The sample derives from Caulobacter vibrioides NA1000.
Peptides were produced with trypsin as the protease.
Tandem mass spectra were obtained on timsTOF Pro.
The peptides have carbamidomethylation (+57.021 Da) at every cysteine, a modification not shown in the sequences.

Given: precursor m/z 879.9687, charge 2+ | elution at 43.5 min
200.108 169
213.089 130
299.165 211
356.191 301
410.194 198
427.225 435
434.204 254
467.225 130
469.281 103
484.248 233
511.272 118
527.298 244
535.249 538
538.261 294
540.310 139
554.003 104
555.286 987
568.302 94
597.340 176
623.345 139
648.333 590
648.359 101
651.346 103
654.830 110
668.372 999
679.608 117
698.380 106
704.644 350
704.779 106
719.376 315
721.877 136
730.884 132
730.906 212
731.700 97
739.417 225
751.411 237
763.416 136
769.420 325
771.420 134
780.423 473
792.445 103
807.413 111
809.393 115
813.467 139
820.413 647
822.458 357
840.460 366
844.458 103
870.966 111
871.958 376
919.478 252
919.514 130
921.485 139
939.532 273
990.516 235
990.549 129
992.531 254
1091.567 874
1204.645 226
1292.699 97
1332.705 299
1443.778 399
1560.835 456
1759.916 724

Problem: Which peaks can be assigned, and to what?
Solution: 434.204 (y4) | 535.249 (y5) | 648.333 (y6) | 719.376 (y7) | 820.413 (y8) | 919.478 (y9) | 990.516 (y10) | 1091.567 (y11) | 1204.645 (y12) | 1332.705 (y14) | 730.884 (y15++) | 780.423 (y16++) | 844.458 (y17++) | 427.225 (b4) | 484.248 (b5) | 555.286 (b6) | 668.372 (b7) | 769.420 (b8) | 840.460 (b9) | 939.532 (b10) | 721.877 (y15-H2O++) | 771.420 (y16-H2O++) | 467.225 (b5-NH3) | 538.261 (b6-NH3) | 651.346 (b7-NH3) | 751.411 (b8-H2O) | 822.458 (b9-H2O) | 870.966 (precursor-H2O++) | 356.191 (internal QVQ)

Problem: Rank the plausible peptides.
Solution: AQVQGALTAVTALTSDGR (prob. 99%)

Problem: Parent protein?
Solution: Sulfate/thiosulfate import ATP-binding protein CysA (cysA, Q9A7X1), residues 292 to 309.